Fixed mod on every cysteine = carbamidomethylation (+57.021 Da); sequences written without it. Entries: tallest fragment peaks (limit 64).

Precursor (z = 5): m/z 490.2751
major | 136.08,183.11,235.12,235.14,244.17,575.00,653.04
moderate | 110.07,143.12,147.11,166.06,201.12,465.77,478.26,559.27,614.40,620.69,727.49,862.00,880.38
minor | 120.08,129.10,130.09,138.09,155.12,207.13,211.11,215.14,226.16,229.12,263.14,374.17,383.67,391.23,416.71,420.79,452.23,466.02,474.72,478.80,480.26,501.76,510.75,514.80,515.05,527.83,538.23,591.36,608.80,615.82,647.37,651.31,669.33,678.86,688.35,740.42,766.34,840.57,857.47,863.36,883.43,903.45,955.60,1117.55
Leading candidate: EVYVPHPRNTEAVDLITRLPK
How sure: 99%
Molecular formula: C110H179N31O32
Calculated mass: 2446.3332 Da
Matched intensity: 59%
Backbone bonds with an ion: 11 of 20
Precursor neutral mass: 2446.339 Da
Residues the ladder does not order: E1-V2, Y3-V4, P7-A12, T17-L19
Assignments: 147.11 y1, 244.17 y2, 614.40 y5, 727.49 y6, 840.57 y7, 420.79 y7^2, 955.60 y8, 527.83 y9^2, 862.00 y15^2, 575.00 y15^3, 620.69 y16^3, 653.04 y17^3, 740.42 y19^3, 229.12 b2, 129.10 y1-H2O, 130.09 y1-NH3, 226.16 y2-H2O, 211.11 b2-H2O, 374.17 b3-H2O, 201.12 a2, 207.13 PH-CO internal, 215.14 IT internal, 235.12 PH internal, 235.14 VY-CO internal, 263.14 VY internal, 669.33 PRNTEA internal, 110.07 Imm-H, 136.08 Imm-Y

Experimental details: Taxonomy: Homo sapiens. Conditions of this sample: method: Q Exactive, LC-MS/MS. The protease used was trypsin. The spectra were recorded with HCD fragmentation.